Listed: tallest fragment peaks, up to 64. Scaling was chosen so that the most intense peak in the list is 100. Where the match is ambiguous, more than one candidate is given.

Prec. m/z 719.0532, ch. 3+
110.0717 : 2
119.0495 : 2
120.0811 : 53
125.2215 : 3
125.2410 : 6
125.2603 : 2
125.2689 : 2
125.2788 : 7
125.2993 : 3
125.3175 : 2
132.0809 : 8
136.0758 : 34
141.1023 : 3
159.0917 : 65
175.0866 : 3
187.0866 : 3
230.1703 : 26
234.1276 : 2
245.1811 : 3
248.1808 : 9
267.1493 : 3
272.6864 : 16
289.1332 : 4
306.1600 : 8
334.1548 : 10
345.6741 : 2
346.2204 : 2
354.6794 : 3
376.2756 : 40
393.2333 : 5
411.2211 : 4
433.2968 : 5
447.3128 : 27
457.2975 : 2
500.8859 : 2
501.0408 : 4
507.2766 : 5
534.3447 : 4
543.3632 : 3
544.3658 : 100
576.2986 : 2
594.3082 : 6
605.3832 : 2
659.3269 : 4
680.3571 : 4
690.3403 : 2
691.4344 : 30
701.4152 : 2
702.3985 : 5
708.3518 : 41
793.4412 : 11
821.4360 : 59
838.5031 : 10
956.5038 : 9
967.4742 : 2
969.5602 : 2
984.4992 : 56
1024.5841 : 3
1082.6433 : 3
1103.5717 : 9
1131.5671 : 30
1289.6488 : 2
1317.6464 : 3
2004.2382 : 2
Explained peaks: [(120.0811, "immonium F"), (136.0758, "immonium Y"), (159.0917, "immonium W"), (230.1703, "tag ion"), (272.6864, "y3^2"), (306.1600, "internal FW-CO"), (334.1548, "internal FW"), (346.2204, "y4^2"), (376.2756, "y1"), (393.2333, "b1"), (447.3128, "y2"), (507.2766, "b2"), (544.3658, "y3"), (576.2986, "b3-H2O"), (594.3082, "b3"), (680.3571, "a4"), (690.3403, "b4-H2O"), (691.4344, "y4"), (708.3518, "b4"), (793.4412, "a5"), (821.4360, "b5"), (838.5031, "y5"), (956.5038, "a6"), (967.4742, "b6-NH3"), (984.4992, "b6"), (1024.5841, "y6"), (1103.5717, "a7"), (1131.5671, "b7"), (1289.6488, "a8"), (1317.6464, "b8")]
Top candidate: [TMT6plex]-YNSNLYFWFFPAK[TMT6plex]
Confidence: 0.99
Formula: C103[13C]8H149N19[15N]2O23 | Share of listed intensity explained: 85% | Bonds covered: 12 of 12 | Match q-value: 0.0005 | Protein's organism: Gadus morhua | Measured neutral mass: 2154.138 Da | Stretches of unproven order: none

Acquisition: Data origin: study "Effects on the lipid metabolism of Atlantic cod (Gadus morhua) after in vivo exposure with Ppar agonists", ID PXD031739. The biological material was derived from Gadus morhua. The sample: material: liver. Peptides were produced with trypsin as the protease. Tandem mass spectra were obtained on Q Exactive by means of HCD fragmentation.